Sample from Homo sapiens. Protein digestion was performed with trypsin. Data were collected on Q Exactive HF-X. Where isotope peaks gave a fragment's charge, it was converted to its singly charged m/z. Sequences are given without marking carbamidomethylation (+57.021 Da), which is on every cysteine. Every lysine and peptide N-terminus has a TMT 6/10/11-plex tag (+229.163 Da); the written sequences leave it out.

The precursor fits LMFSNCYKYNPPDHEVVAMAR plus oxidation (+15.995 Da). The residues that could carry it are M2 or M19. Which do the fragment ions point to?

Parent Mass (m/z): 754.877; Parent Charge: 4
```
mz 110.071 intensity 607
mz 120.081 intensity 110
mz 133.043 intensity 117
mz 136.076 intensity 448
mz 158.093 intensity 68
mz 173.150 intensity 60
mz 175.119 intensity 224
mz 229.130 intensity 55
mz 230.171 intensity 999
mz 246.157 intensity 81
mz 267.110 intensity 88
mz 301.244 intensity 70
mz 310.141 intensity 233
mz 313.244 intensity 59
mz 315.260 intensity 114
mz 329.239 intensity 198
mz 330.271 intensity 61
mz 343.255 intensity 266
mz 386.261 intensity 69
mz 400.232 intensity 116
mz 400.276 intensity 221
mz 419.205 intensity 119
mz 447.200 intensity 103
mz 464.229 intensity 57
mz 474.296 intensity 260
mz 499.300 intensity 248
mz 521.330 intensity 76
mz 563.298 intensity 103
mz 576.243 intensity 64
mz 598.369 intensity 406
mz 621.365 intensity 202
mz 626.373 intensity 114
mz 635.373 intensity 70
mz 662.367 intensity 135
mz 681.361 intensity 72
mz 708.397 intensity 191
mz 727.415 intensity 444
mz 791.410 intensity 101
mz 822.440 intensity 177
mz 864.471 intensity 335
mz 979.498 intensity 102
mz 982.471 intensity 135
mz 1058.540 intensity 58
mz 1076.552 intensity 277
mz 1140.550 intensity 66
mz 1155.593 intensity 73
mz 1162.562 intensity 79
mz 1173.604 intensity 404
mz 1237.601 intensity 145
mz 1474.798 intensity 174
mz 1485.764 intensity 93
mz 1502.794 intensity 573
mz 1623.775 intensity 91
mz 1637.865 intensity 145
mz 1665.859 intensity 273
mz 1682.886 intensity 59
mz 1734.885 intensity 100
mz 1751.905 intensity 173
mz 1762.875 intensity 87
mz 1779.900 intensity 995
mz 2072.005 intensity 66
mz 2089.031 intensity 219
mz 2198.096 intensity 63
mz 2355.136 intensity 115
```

The modification is located at M19, i.e. LMFSNCYKYNPPDHEVVAM(ox)AR. There is a fit between b8 at 1502.794, b9 at 1665.859 and b10 at 1779.900 and M19, and none between b8 at 1502.794, b9 at 1665.859 and b10 at 1779.900 and M2.

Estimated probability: 99%
Peak labels:
| m/z | ion |
|---|---|
| 230.171 | tag ion |
| 1779.900 | b10 |
| 110.071 | H immonium |
| 1502.794 | b8 |
| 136.076 | Y immonium |
| 727.415 | y7-CH4SO |
| 598.369 | y6-CH4SO |
| 1173.604 | y11-CH4SO |
| 864.471 | y8-CH4SO |
| 1076.552 | y10-CH4SO |
| 1665.859 | b9 |
| 343.255 | b1 |
| 474.296 | b2 |
| 499.300 | y5-CH4SO |
| 310.141 | int. PPD |
| 175.119 | y1 |
| 2089.031 | b13 |
| 621.365 | b3 |
| 708.397 | b4 |
| 822.440 | b5 |
| 1474.798 | a8 |
| 1751.905 | a10 |
| 1237.601 | y11 |
| 1637.865 | a9 |
| 982.471 | b6 |
| 662.367 | y6 |
| 133.043 | C(cam) immonium |
| 400.232 | y4-CH4SO |
| 2355.136 | b15 |
| 315.260 | a1 |
| 120.081 | F immonium |
| 447.200 | y4-NH3 |
| 563.298 | y5 |
| 979.498 | y9-CH4SO |
| 791.410 | y7 |
| 1485.764 | b8-NH3 |
| 267.110 | int. HE |
| 1762.875 | b10-NH3 |
| 246.157 | y2 |
| 521.330 | int. YK |
| 681.361 | int. CYK |
| 635.373 | int. KYN |
| 158.093 | y1-NH3 |
| 1140.550 | y10 |
| 2072.005 | b13-NH3 |
| 576.243 | int. PPDHE |
| 464.229 | y4 |
| 229.130 | y2-NH3 |